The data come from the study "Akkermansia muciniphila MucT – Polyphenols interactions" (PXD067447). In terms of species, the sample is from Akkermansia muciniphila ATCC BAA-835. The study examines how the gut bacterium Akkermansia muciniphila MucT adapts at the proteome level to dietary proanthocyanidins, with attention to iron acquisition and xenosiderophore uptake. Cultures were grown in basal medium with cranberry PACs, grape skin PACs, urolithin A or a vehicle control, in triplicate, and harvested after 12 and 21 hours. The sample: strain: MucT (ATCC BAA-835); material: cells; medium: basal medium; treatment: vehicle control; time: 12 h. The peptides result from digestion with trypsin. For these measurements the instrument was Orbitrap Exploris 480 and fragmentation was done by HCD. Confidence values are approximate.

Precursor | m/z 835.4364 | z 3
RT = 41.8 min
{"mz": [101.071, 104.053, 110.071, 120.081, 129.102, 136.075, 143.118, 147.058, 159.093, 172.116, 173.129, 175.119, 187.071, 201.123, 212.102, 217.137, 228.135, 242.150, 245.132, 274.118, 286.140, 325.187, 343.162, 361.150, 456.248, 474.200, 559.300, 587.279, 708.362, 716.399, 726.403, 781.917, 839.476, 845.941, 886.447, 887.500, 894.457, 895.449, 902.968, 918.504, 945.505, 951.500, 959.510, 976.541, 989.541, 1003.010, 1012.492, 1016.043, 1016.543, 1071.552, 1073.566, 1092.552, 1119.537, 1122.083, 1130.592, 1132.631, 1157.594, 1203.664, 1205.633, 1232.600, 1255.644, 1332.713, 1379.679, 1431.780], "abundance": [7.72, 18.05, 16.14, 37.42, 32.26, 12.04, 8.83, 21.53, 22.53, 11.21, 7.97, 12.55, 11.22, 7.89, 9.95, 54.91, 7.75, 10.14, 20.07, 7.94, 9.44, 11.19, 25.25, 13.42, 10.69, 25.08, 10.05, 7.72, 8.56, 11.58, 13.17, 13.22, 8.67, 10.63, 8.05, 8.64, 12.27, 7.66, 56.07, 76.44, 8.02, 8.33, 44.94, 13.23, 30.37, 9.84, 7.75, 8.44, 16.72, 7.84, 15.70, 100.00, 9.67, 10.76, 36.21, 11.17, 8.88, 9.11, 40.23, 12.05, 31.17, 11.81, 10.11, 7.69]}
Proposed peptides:
1) MINDLINQMVEAGVHLGHQTRK (prob. 0.99)
Modified residues: none
Elemental formula: C106H178N34O32S2
Monoisotopic mass: 2503.2788 Da
Error: +3.4 ppm
Matched intensity: 55%
Cleavages seen: 14 of 21
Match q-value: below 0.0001
From protein: Small ribosomal subunit protein uS2 (rpsB, B2UPX6)
Residues: 1-22
Protein's organism: Akkermansia muciniphila
Matched peaks: 101.071 is imm. Q; 104.053 is imm. M; 110.071 is imm. H; 129.102 is y1-H2O+; 217.137 is a2+; 228.135 is internal-IN; 245.132 is b2+; 343.162 is internal-IND; 456.248 is internal-INDL; 474.200 is b4+; 587.279 is b5+; 716.399 is y13++; 726.403 is y6+; 781.917 is y14++; 839.476 is y7+; 845.941 is y15++; 894.457 is y16-NH3++; 902.968 is y16++; 959.510 is y17++; 976.541 is y8+; 1016.043 is y18++; 1016.543 is y18++ iso1; 1073.566 is y19++; 1092.552 is b20-H2O++; 1122.083 is y20-NH3++; 1130.592 is y20++; 1132.631 is y10+; 1203.664 is y11+; 1332.713 is y12+; 1431.780 is y13+